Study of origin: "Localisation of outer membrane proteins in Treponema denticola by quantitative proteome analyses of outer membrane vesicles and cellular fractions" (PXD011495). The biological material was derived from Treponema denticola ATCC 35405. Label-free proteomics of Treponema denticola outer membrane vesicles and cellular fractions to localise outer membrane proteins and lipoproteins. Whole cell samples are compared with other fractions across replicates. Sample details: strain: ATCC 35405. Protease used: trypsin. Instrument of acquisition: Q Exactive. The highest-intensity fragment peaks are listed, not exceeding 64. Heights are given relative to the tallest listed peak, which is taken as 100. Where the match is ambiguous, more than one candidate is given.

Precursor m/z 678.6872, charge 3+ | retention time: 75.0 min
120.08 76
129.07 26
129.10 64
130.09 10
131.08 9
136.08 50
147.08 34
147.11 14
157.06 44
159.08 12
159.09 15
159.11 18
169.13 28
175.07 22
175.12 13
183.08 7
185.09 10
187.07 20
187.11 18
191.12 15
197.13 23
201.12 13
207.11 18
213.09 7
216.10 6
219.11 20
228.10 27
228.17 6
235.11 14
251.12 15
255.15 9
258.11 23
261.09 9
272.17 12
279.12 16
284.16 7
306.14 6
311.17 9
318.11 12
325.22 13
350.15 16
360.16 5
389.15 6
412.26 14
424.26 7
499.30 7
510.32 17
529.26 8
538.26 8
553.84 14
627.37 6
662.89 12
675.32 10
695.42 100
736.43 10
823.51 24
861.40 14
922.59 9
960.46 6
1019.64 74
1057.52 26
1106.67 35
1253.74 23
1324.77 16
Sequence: SSAGEMFAFSPVKPVNLPR - confident
PTMs: none; Molecular formula: C92H144N24O26S; Theoretical neutral mass: 2033.0404 Da; Error: -0.3 ppm; Bond coverage: 12 of 18; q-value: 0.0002; From protein: DUF4139 domain-containing protein (TDE_2671, Q73JA4); Protein's organism: Treponema denticola; Measured neutral mass: 2033.040 Da
Interpreted peaks:
120.08 76 immonium F
129.07 26 AG internal
129.10 64 ?
130.09 10 ?
131.08 9 SA-CO internal
136.08 50 ?
147.08 34 a2
147.11 14 ?
157.06 44 b2-H2O
159.08 12 SA internal
159.09 15 ?
159.11 18 ?
169.13 28 PV-CO internal
175.07 22 b2
175.12 13 y1
183.08 7 ?
185.09 10 SP internal
187.07 20 GE internal
187.11 18 ?
191.12 15 FA-CO internal
197.13 23 PV internal
201.12 13 ?
207.11 18 FS-CO internal
213.09 7 ?
216.10 6 SAG internal
219.11 20 FA internal
228.10 27 b3-H2O
228.17 6 VK internal
235.11 14 FS internal
251.12 15 MF-CO internal
255.15 9 y2-NH3
258.11 23 AGE internal
261.09 9 EM internal
272.17 12 y2
279.12 16 MF internal
284.16 7 SPV internal
306.14 6 AFS internal
311.17 9 PVN internal
318.11 12 GEM internal
325.22 13 PVK internal
350.15 16 MFA internal
360.16 5 ?
389.15 6 AGEM internal
412.26 14 y7(2+)
424.26 7 PVNL internal
499.30 7 y4
510.32 17 y9(2+)
529.26 8 ?
538.26 8 ?
553.84 14 y10(2+)
627.37 6 y11(2+)
662.89 12 y12(2+)
675.32 10 ?
695.42 100 y6
736.43 10 y13(2+)
823.51 24 y7
861.40 14 ?
922.59 9 y8
960.46 6 ?
1019.64 74 y9
1057.52 26 ?
1106.67 35 y10
1253.74 23 y11
1324.77 16 y12